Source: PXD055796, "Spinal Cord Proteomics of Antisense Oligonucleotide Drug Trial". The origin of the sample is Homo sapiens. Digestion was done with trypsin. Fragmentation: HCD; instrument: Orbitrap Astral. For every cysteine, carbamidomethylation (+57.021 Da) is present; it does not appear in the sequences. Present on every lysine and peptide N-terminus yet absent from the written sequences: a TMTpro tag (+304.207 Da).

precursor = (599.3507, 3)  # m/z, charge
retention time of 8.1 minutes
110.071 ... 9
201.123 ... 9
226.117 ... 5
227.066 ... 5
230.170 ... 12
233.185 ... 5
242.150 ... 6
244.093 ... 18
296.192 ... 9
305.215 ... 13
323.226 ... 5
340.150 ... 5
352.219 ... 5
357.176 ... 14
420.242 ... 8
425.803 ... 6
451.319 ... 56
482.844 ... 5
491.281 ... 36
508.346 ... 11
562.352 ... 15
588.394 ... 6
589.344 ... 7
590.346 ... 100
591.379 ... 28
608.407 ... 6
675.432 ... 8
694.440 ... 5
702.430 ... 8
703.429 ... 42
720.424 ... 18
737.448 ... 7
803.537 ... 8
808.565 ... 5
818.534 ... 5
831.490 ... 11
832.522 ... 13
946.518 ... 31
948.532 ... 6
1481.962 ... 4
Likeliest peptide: DAVIQDLER[Deamidated]K, fairly confident, 90%
Modifications: citrullination on R9; Calculated monoisotopic mass: 1795.0337 Da; Matched intensity: 77%; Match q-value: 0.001; Protein match: Palladin (PALLD, Q8WX93); Protein positions: 902-911; Taxon: Homo sapiens
Ion assignments:
ion	m/z
int. IQ	242.150
int. QD	244.093
y_2-NH3²⁺	296.192
whole tag	305.215
int. IQD	357.176
b_1	420.242
y_1	451.319
b_2	491.281
a_3	562.352
b_3	590.346
y_2-NH3	591.379
y_2	608.407
a_4	675.432
b_4	703.429
y_3-NH3	720.424
y_3	737.448
b_5	831.490
y_4-H2O	832.522
b_6	946.518
y_5-NH3	948.532